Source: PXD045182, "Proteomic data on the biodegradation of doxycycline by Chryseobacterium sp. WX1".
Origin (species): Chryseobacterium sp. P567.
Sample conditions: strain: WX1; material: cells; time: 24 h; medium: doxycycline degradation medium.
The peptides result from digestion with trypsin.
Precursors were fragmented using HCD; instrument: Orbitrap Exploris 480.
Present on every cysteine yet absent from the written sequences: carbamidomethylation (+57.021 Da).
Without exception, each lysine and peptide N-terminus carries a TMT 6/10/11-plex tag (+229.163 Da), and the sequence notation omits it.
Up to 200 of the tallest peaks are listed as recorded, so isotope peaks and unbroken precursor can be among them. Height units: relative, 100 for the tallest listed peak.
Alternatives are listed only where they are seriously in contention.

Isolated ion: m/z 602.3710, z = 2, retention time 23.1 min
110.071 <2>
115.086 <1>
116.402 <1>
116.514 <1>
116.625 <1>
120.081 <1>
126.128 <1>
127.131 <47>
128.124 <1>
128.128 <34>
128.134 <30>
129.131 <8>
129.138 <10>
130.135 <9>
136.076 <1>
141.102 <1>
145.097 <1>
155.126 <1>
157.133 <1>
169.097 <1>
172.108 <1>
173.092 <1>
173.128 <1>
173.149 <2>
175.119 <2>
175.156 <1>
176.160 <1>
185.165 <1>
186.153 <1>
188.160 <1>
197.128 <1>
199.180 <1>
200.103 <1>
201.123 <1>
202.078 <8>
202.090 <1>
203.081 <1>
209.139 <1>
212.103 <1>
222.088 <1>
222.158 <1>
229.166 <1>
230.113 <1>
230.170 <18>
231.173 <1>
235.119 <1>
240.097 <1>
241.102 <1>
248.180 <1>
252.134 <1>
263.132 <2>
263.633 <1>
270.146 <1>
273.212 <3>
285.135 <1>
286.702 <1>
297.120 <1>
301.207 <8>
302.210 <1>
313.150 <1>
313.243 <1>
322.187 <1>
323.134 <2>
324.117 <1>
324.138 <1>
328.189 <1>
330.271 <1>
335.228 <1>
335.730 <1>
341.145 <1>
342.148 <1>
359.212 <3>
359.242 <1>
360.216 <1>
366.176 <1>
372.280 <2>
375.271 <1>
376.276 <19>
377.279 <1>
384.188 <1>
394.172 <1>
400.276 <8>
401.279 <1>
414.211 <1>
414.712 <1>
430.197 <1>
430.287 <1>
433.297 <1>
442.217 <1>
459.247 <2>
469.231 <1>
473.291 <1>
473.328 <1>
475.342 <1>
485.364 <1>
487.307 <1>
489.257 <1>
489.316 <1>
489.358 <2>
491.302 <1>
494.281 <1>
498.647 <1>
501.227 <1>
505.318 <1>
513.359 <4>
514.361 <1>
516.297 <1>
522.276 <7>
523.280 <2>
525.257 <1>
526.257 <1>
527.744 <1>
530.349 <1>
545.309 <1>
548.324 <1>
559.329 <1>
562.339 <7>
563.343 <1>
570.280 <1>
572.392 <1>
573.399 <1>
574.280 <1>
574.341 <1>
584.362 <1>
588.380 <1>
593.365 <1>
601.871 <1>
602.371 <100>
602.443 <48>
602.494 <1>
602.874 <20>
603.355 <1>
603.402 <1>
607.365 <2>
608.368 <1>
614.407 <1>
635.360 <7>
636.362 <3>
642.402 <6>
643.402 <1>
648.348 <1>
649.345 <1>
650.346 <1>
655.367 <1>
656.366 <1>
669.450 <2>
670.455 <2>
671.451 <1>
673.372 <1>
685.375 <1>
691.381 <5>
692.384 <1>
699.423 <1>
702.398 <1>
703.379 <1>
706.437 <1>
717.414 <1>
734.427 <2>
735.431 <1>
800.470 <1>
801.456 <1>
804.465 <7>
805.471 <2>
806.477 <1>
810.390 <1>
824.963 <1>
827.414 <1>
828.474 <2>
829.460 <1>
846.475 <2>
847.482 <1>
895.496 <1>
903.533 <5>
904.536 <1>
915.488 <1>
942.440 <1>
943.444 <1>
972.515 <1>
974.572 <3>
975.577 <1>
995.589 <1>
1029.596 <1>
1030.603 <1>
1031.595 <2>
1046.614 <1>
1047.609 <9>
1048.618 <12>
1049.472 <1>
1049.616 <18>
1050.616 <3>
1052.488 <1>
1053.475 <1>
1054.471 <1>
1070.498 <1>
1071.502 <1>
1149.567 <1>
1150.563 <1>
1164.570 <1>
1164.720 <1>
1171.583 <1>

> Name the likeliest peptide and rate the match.
AVLEGEK, probability 0.98

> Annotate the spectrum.
precursor 2+ at 602.371, tag reporter at 127.131, tag reporter at 128.128, tag reporter at 128.134, precursor 2+ 13C at 602.874, y1 at 376.276, intact tag at 230.170, tag reporter at 129.138, tag reporter at 130.135, tag reporter at 129.131, b1 at 301.207, b2 at 400.276, y3 at 562.339, y5 at 804.465, b4 at 642.402, y6 at 903.533, y4 at 691.381, b3 at 513.359, a1 at 273.212, a2 at 372.280, y5 13C at 805.471, precursor-H2O 2+ at 593.365, y1 13C at 377.279, b5 at 699.423, y2 at 505.318, y6 13C at 904.536, y2-H2O at 487.307, y4-H2O at 673.372, a3 at 485.364, a4 at 614.407, b2 13C at 401.279, y3 13C at 563.343, b3 13C at 514.361, intact tag 13C at 231.173, y5 13C2 at 806.477, b1 13C at 302.210, y4 13C at 692.384, b4 13C at 643.402, tag reporter at 126.128, y3-NH3 at 545.309, tag reporter at 128.124

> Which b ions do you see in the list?
b1, b2, b3, b4 and b5.

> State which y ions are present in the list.
y1, y2, y3, y4, y5 and y6.

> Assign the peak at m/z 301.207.
The peak at m/z 301.207 comes from b1, that is, the first residue (A), charge 1+.